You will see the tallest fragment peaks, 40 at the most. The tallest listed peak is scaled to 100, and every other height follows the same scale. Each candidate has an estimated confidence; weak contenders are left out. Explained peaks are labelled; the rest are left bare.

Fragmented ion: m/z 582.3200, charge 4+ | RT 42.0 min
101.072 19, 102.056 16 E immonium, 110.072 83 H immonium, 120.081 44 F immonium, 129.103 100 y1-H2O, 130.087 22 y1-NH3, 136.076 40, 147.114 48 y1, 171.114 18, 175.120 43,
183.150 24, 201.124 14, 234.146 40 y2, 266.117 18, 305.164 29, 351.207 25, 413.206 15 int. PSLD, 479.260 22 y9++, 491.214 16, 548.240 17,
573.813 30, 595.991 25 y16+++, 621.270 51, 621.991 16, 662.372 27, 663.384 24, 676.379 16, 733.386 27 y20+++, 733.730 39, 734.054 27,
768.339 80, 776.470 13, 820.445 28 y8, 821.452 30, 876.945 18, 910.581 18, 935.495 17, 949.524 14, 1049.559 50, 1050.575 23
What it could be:
1) KPSLDPLREVSFHGSTEVLSK [90%]
Mods: none | Calculated mass: 2325.2329 Da | Precursor mass error: +7.7 ppm | Explained intensity: 38% | Source protein: DNA-directed RNA polymerase, mitochondrial (RPO41, P13433) | Location: 307-327

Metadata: Sample from Saccharomyces cerevisiae. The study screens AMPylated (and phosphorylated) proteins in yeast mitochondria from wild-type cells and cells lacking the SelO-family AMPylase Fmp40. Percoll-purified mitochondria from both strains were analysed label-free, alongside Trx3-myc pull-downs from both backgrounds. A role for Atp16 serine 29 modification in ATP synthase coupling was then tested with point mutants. Recorded for this sample: material: mitochondria; genotype: fmp40 deletion; method: Orbitrap Exploris 480, DDA positive mode. Digested with trypsin. Spectra were acquired by HCD fragmentation.